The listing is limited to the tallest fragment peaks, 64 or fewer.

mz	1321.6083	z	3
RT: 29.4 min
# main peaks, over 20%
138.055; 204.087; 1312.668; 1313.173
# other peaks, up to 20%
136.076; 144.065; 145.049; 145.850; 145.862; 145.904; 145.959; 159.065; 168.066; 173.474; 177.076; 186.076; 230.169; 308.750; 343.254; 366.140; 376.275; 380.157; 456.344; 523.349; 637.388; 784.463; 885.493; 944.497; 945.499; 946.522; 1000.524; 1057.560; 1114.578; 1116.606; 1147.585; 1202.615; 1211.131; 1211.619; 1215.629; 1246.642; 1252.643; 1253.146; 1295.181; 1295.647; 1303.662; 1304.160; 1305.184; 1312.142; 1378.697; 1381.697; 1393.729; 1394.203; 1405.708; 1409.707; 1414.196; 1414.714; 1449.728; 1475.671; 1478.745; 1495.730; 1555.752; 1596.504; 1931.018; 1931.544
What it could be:
* [TMT6plex]-LLGN[Glycan:HexNAc2Hex7]TTDVYASGDTFNFK[TMT6plex] selected as M+1 (confidence 90%)
Modified residues: a TMT 6/10/11-plex tag on the N-terminus, an N-glycan of composition HexNAc2Hex7 on N4 and a TMT 6/10/11-plex tag on K18
Molecular formula: C162[13C]8H267N25[15N]2O79
Matched intensity: 64%
Bond coverage: 11 of 17
Observed mass: 3961.803 Da (M+1 peak)
Order not fixed by the main ion series: G3-V8, A10-S11
Matched peaks: {"y1 +K[TMT6plex]": 376.275, "y2 +F": 523.349, "y3 +N": 637.388, "y4 +F": 784.463, "y5 +T": 885.493, "y6 +D": 1000.524, "y7 +G": 1057.560, "y9 +AS": 1215.629, "y10 +Y": 1378.697, "b1 +[TMT6plex]-L": 343.254, "b2 +L": 456.344, "HexNAc fragment": 138.055, "HexNAc fragment": 144.065, "HexNAc-2H2O": 168.066, "HexNAc-H2O": 186.076, "HexNAc": 204.087, "HexHexNAc": 366.140, "Y0²⁺": 1211.131, "Y1²⁺": 1312.668, "Y2²⁺": 1414.196, "Imm-Y": 136.076, "Y1²⁺ iso1": 1313.173}

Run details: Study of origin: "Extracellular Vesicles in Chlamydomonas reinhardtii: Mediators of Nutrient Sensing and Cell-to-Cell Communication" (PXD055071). Sampled organism(s): Chlamydomonas reinhardtii. Recorded for this sample: material: extracellular vesicles from culture medium. Protease: trypsin. Instrument: Orbitrap Fusion, HCD.